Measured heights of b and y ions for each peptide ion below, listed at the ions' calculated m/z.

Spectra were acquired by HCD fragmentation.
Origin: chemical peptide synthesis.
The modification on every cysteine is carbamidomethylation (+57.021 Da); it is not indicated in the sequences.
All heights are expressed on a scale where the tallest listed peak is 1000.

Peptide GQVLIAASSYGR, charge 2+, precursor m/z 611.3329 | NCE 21
175.119 (12) "y1"; 186.087 (384) "b2"; 232.140 (38) "y2"
285.156 (478) "b3"; 395.204 (77) "y3"; 398.240 (380) "b4"
412.717 (8) "y8²⁺"; 482.236 (125) "y4"; 511.324 (348) "b5"
518.793 (83) "y10²⁺"; 569.268 (287) "y5"; 582.361 (189) "b6"
582.822 (5) "y11²⁺"; 640.305 (448) "y6"; 653.398 (132) "b7"
711.342 (1000) "y7"; 740.430 (60) "b8"; 824.426 (635) "y8"
827.462 (15) "b9"; 937.510 (452) "y9"; 1036.579 (201) "y10"
1047.547 (7) "b11"

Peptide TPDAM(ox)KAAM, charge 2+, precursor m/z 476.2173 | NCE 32
150.058 (586) "y1"; 199.108 (241) "b2"; 221.095 (221) "y2"
314.135 (130) "b3"; 319.654 (61) "y6²⁺"; 366.173 (100) "b7²⁺"
385.172 (73) "b4"; 401.692 (65) "b8²⁺"; 420.228 (146) "y4"
425.694 (1000) "y8²⁺"; 567.263 (104) "y5"; 638.300 (180) "y6"
660.302 (46) "b6"; 731.339 (55) "b7"; 753.327 (308) "y7"
850.380 (54) "y8"

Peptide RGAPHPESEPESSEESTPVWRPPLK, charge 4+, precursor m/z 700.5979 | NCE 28
147.113 (97) "y1"; 260.143 (94) "b5²⁺"; 285.167 (50) "b3"
373.191 (183) "b7²⁺"; 396.520 (52) "b11³⁺"; 425.530 (60) "b12³⁺"
454.302 (122) "y4"; 481.228 (227) "b9²⁺"; 496.806 (1000) "y8²⁺"
519.279 (641) "b5"; 547.329 (114) "y9²⁺"; 590.846 (66) "y10²⁺"
594.276 (161) "b11²⁺"; 637.792 (177) "b12²⁺"; 681.308 (162) "b13²⁺"
745.829 (386) "b14²⁺"; 761.038 (425) "y20³⁺"; 782.696 (112) "b21³⁺"
796.483 (178) "y6"; 810.350 (294) "b15²⁺"; 853.866 (176) "b16²⁺"
904.390 (134) "b17²⁺"; 919.968 (248) "y16²⁺"; 961.449 (130) "b9"
992.604 (890) "y8"; 1028.005 (172) "y18²⁺"

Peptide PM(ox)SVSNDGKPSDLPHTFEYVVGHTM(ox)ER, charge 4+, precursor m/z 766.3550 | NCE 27
175.119 (297) "y1"; 245.095 (479) "b2"; 332.127 (180) "b3"
345.155 (115) "y5²⁺"; 373.666 (101) "y6²⁺"; 423.200 (122) "y7²⁺"
431.196 (250) "b4"; 552.245 (167) "y4"; 554.266 (95) "y9²⁺"
560.595 (163) "b16³⁺"; 573.603 (118) "y14³⁺"; 611.298 (115) "y15³⁺"
616.267 (171) "b12²⁺"; 652.632 (344) "b18³⁺"; 689.304 (206) "y5"
692.322 (196) "y11²⁺"; 706.986 (340) "b19³⁺"; 711.002 (493) "y18³⁺"
740.009 (200) "b20³⁺"; 742.846 (217) "y12²⁺"; 746.325 (700) "y6"
747.298 (396) "b7"; 772.707 (153) "y20³⁺"; 773.032 (160) "b21³⁺"
840.388 (96) "b16²⁺"; 845.393 (545) "y7"; 859.901 (468) "y14²⁺"
878.075 (203) "y23³⁺"; 916.443 (198) "y15²⁺"; 932.414 (194) "b9"
940.108 (415) "y25³⁺"; 944.462 (252) "y8"; 1065.999 (1000) "y18²⁺"
1107.525 (137) "y9"; 1383.636 (100) "y11"

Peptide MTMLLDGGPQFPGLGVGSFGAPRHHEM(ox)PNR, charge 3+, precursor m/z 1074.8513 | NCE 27
175.119 (89) "y1"; 233.095 (118) "b2"; 289.162 (45) "y2"
364.136 (350) "b3"; 477.220 (251) "b4"; 533.250 (74) "y4"
590.304 (74) "b5"; 595.286 (77) "y9²⁺"; 659.315 (62) "y11²⁺"
705.331 (108) "b6"; 804.876 (88) "y14²⁺"; 819.374 (95) "b8"
882.921 (186) "y16²⁺"; 939.463 (62) "y17²⁺"; 967.974 (105) "y18²⁺"
1016.500 (1000) "y19²⁺"; 1044.485 (66) "b10"; 1090.034 (170) "y20²⁺"
1202.590 (536) "y22²⁺"; 1231.101 (241) "y23²⁺"; 1259.611 (640) "y24²⁺"
1260.601 (352) "y10"; 1317.125 (751) "y25²⁺"; 1317.623 (743) "y11"
1373.667 (377) "y26²⁺"; 1430.209 (87) "y27²⁺"

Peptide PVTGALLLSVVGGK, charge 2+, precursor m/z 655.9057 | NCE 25
147.113 (178) "y1"; 197.128 (878) "b2"; 204.134 (69) "y2"
261.156 (323) "y3"; 298.176 (289) "b3"; 360.224 (124) "y4"
426.235 (311) "b5"; 539.319 (258) "b6"; 546.325 (323) "y6"
659.409 (327) "y7"; 772.493 (320) "y8"; 885.577 (309) "y9"
1013.635 (234) "y11"; 1114.683 (1000) "y12"

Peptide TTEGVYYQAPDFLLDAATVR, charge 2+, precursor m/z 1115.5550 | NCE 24
175.119 (86) "y1"; 274.187 (33) "y2"; 375.235 (77) "y3"
389.167 (111) "b4"; 446.272 (53) "y4"; 488.235 (167) "b5"
517.309 (107) "y5"; 632.336 (96) "y6"; 651.298 (146) "b6"
745.420 (102) "y7"; 814.362 (83) "b7"; 858.504 (61) "y8"
942.420 (120) "b8"; 1005.573 (47) "y9"; 1013.457 (232) "b9"
1217.652 (1000) "y11"; 1288.690 (532) "y12"; 1416.748 (264) "y13"
1579.812 (243) "y14"; 1742.875 (147) "y15"

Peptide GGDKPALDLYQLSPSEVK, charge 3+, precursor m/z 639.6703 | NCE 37
115.050 (25) "b2"; 147.113 (175) "y1"; 246.181 (324) "y2"
280.158 (133) "y5²⁺"; 323.674 (24) "y6²⁺"; 358.172 (112) "b4"
375.224 (91) "y3"; 377.690 (84) "b8²⁺"; 434.232 (29) "b9²⁺"
444.245 (64) "y8²⁺"; 455.225 (39) "b5"; 462.256 (158) "y4"
526.262 (185) "b6"; 559.309 (998) "y5"; 639.346 (285) "b7"
646.341 (1000) "y6"; 754.373 (997) "b8"; 759.425 (625) "y7"
867.457 (786) "b9"; 887.483 (201) "y8"; 1030.520 (122) "b10"
1050.547 (83) "y9"; 1158.579 (68) "b11"

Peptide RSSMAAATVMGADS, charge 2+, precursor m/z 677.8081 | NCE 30
106.050 (94) "y1"; 221.077 (491) "y2"; 292.114 (47) "y3"
331.172 (33) "b3"; 338.166 (75) "b7²⁺"; 349.135 (142) "y4"
388.690 (245) "b8²⁺"; 438.224 (192) "b9²⁺"; 480.176 (254) "y5"
503.744 (107) "b10²⁺"; 532.255 (161) "b11²⁺"; 533.250 (78) "b5"
579.244 (32) "y6"; 604.287 (218) "b6"; 675.324 (292) "b7"
680.292 (35) "y7"; 776.372 (523) "b8"; 875.440 (1000) "b9"
1006.481 (422) "b10"; 1063.502 (205) "b11"; 1134.539 (191) "b12"
1249.566 (31) "b13"

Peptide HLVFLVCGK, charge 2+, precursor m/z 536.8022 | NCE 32
147.113 (89) "y1"; 204.134 (189) "y2"; 251.150 (1000) "b2"
350.219 (210) "b3"; 364.165 (752) "y3"; 463.233 (264) "y4"
497.287 (118) "b4"; 576.317 (156) "y5"; 610.371 (203) "b5"
709.440 (125) "b6"; 723.386 (373) "y6"; 822.454 (824) "y7"
869.470 (25) "b7"; 926.492 (8) "b8"; 935.538 (308) "y8"

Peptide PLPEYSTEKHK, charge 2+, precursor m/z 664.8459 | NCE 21
147.113 (11) "y1"; 211.144 (126) "b2"; 284.172 (59) "y2"
412.267 (22) "y3"; 437.239 (8) "b4"; 559.777 (1000) "y9²⁺"
591.793 (27) "b10²⁺"; 600.303 (7) "b5"; 616.320 (39) "y10²⁺"
642.357 (8) "y5"; 729.389 (20) "y6"; 892.452 (28) "y7"
917.425 (18) "b8"; 1045.520 (42) "b9"; 1118.548 (216) "y9"